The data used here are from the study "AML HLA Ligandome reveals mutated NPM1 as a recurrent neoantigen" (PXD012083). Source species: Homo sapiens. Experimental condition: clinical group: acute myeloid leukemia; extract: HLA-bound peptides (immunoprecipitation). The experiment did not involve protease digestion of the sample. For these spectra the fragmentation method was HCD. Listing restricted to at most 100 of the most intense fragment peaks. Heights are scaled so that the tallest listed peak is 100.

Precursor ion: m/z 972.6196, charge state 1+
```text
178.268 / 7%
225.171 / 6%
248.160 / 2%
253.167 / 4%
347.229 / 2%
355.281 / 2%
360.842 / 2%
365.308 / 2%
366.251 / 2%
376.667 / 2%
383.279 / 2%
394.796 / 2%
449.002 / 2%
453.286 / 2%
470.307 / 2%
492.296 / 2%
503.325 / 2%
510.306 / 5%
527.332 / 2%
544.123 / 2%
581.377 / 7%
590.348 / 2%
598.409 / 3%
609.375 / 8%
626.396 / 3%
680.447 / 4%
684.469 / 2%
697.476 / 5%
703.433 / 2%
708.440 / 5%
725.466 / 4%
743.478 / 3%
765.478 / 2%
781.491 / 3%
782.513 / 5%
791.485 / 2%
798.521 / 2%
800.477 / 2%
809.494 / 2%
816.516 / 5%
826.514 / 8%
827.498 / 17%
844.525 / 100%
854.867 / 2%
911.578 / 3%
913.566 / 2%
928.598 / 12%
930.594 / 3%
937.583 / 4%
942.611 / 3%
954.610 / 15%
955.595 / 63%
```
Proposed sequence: RILSGVVTK - 0.99
PTMs: none
Formula: C43H81N13O12
Theoretical neutral mass: 971.6128 Da
Cleavages seen: 8 of 8
Source protein: Small ribosomal subunit protein uS17 (RPS11, P62280)
Observed mass: 971.612 Da
Fragment annotation:
y2 248.160
y3 347.229
a3 355.281
b3 383.279
b4-NH3 453.286
b4 470.307
y5 503.325
b5-NH3 510.306
b5 527.332
y6 590.348
b6-NH3 609.375
b6 626.396
a7 697.476
y7 703.433
b7-NH3 708.440
b7 725.466
a8 798.521
b8-NH3 809.494
y8 816.516
b8 826.514
parent-H2O 954.610
parent-NH3 955.595